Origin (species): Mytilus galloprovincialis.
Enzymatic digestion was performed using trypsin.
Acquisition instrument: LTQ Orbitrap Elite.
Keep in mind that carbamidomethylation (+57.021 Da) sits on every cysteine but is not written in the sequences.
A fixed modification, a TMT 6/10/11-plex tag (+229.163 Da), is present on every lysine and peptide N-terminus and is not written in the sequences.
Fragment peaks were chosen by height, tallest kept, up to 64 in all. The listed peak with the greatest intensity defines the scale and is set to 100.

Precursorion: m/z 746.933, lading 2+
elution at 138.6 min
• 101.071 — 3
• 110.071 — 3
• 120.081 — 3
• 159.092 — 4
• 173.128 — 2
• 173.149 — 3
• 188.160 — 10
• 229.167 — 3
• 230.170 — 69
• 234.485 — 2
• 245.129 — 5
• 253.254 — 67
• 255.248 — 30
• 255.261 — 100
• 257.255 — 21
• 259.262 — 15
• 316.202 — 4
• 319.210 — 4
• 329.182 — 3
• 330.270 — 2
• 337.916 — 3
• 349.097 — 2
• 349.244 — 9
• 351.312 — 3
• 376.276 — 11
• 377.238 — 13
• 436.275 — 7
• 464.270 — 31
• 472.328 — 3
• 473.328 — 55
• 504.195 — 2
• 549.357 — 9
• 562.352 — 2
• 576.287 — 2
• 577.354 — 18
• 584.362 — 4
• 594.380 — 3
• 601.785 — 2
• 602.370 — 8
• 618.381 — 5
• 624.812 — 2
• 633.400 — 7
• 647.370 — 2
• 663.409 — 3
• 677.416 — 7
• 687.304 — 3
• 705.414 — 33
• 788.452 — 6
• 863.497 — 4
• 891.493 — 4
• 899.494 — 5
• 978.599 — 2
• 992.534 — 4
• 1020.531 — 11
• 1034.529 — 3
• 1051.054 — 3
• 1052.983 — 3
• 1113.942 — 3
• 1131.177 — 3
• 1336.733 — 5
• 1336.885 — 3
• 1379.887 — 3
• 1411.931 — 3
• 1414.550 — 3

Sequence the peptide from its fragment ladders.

The precursor appears at m/z 746.933 with charge 2+; its neutral mass is 1491.851 Da.

From the C-terminus, the y series, with water plus one proton (19.018) as its origin:
y1 376.276: +357.258 = K(+229.16)
y2 473.328: +97.052 = P
y3 602.370: +129.042 = E
y4 788.452: +186.082 = W
The gap from the last y ion to the whole peptide (MH+) is 704.41, which corresponds to residues not identified by this step

For the b series, read from the N-terminus and start from a proton (1.007):
b1 377.238: +376.231 = F with the terminal +229.16
b2 464.270: +87.032 = S
b3 577.354: +113.084 = L/I
b4 705.414: +128.060 = Q
b5 891.493: +186.079 = W
b6 1020.531: +129.038 = E
Last b -> MH+ - H2O (whole peptide): 454.32 = maybe K(+229.16) + P; order not shown

So the match is FSIQWEPK, and its mass works out to 1491.849 Da. Note that the steps do not separate L from I.

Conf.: 99%
Assignments:
* 101.071 = Imm-Q
* 120.081 = Imm-F
* 159.092 = Imm-W
* 230.170 = tag ion
* 329.182 = SIQ internal
* 349.244 = a1
* 376.276 = y1
* 377.238 = b1
* 436.275 = a2
* 464.270 = b2
* 473.328 = y2
* 549.357 = a3
* 577.354 = b3
* 584.362 = y3-18
* 602.370 = y3
* 677.416 = a4
* 705.414 = b4
* 788.452 = y4
* 863.497 = a5
* 891.493 = b5
* 992.534 = a6
* 1020.531 = b6